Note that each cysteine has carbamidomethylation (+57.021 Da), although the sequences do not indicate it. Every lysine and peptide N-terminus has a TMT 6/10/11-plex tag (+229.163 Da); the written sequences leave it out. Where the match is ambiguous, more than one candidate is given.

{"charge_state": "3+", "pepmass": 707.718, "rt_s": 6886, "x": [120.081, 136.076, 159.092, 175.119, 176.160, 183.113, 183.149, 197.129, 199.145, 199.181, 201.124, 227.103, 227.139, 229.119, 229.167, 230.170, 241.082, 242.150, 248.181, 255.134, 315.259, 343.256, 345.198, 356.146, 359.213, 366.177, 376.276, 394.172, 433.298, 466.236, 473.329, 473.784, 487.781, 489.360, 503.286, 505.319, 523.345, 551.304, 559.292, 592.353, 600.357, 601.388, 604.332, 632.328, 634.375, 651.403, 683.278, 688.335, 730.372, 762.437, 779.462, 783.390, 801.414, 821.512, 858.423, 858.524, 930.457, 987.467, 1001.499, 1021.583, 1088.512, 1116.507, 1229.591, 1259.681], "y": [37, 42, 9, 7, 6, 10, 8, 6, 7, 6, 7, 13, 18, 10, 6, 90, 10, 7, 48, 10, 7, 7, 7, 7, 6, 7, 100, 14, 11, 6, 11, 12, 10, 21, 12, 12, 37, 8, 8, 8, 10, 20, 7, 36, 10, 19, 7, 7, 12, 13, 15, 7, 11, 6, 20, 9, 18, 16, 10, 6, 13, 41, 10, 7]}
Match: LCEPEEELLQQFK
Estimated probability: 0.99
Not ruled out: n/a
Modifications: only the fixed ones; Monoisotopic mass: 2120.1229 Da; Matched intensity: 51%; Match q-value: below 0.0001; Taxon: Mus musculus; Neutral mass: 2120.132 Da; Order not fixed by the main ion series: P4-E5
Fragment annotation:
y1 376.276
y2 523.345
y3 651.403
y4 779.462
b1 343.256
b2 503.286
b3 632.328
b5 858.423
b6 987.467
b7 1116.507
b8 1229.591
y3-NH3 634.375
y4-NH3 762.437
y11-NH3++ 801.414
a1 315.259
a3 604.332
a7 1088.512
EPE internal 356.146
immonium F 120.081
whole tag 230.170

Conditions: The material is from Mus musculus. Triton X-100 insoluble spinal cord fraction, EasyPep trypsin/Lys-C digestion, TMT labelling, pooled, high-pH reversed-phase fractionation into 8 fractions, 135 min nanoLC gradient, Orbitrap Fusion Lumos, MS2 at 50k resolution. Enzyme: trypsin. The data come from Orbitrap Fusion Lumos.